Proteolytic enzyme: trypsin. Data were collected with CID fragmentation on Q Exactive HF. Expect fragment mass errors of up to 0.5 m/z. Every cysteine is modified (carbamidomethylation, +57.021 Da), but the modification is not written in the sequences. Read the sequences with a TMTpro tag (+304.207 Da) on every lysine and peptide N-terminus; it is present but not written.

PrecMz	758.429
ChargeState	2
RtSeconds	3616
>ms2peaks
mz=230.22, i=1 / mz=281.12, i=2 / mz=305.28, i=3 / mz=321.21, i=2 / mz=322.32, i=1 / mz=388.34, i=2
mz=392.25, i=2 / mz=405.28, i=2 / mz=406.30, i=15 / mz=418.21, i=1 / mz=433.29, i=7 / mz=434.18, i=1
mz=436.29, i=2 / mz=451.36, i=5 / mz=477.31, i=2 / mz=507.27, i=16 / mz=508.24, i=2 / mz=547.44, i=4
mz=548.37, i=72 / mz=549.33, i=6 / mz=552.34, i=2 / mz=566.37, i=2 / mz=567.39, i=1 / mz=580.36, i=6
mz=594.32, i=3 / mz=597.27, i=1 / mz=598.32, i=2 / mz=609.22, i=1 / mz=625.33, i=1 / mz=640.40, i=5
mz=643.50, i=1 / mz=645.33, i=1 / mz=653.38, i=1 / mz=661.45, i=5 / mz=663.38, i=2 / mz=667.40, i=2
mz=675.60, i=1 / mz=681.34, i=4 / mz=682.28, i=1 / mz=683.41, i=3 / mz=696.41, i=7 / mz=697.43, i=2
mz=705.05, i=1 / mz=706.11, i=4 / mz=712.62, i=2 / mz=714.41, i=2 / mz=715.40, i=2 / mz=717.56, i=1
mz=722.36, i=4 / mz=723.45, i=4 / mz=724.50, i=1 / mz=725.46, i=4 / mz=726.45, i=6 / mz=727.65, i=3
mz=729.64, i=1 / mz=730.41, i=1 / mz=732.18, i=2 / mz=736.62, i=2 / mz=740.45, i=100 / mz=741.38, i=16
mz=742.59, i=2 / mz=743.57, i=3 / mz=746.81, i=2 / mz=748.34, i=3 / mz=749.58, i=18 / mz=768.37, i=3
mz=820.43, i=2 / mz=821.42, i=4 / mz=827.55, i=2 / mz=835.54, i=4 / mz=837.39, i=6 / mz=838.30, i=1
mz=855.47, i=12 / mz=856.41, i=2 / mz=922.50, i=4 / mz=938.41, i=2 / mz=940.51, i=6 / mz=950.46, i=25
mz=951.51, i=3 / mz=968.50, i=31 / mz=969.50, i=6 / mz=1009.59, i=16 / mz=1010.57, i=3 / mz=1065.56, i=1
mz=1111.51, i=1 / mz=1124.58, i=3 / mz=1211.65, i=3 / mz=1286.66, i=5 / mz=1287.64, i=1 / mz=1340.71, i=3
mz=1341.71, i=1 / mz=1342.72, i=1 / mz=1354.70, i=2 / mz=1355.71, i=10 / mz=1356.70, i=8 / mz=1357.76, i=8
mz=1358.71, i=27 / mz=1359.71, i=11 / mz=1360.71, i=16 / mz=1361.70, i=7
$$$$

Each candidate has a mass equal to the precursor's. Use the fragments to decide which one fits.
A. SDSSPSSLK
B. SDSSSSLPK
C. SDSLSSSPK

Pick B, SDSSSSLPK. b and y ions matched: 11 for A, 17 for B and 12 for C.

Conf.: high, 99%
Fragment assignments:
392.25,b1
433.29,y1-H2O
434.18,y1-H2O iso1
451.36,y1
507.27,b2
508.24,b2 iso1
548.37,y2
549.33,y2 iso1
566.37,a3
594.32,b3
661.45,y3
681.34,b4
682.28,b4 iso1
740.45,a5
749.58,prec-H2O^2+
768.37,b5
835.54,y5
837.39,b6-H2O
838.30,b6-H2O iso1
855.47,b6
856.41,b6 iso1
922.50,y6
940.51,a7
950.46,b7-H2O
951.51,b7-H2O iso1
968.50,b7
969.50,b7 iso1
1009.59,y7
1010.57,y7 iso1
1124.58,y8